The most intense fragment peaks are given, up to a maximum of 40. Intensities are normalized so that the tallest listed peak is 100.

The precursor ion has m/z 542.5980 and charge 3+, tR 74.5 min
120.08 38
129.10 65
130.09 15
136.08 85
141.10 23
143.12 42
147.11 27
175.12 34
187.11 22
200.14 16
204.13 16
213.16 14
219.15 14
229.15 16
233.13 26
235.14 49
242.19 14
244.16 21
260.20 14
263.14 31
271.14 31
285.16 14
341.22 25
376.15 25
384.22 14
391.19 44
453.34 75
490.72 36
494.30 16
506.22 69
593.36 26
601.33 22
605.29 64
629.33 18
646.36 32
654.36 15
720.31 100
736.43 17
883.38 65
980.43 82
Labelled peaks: 175.12 -> y_1 +R | 391.19 -> y_3 +SE | 506.22 -> y_4 +D | 605.29 -> y_5 +V | 720.31 -> y_6 +D | 883.38 -> y_7 +Y | 980.43 -> y_8 +P | 490.72 -> y_8²⁺ | 263.14 -> b_2 +VY | 646.36 -> b_6 | 629.33 -> b_6-NH3 | 235.14 -> a_2 | 271.14 -> VGN internal | 285.16 -> GNL internal | 376.15 -> PYD internal | 384.22 -> VGNL internal | 136.08 -> Imm-Y
Peptide matches:
1. VYVGNLPYDVDSER (99%)
PTMs: none | Formula: C72H108N18O25 | Error: -0.7 ppm | Intensity explained: 58% | Bonds covered: 8 of 13 | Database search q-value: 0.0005 | Precursor neutral mass: 1624.772 Da

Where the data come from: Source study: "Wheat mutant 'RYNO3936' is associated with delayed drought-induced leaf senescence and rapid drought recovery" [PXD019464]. Material from Triticum aestivum was analysed. Conditions of this sample: material: leaf. Protein cleavage by trypsin. What were the spectra measured on? Orbitrap Fusion.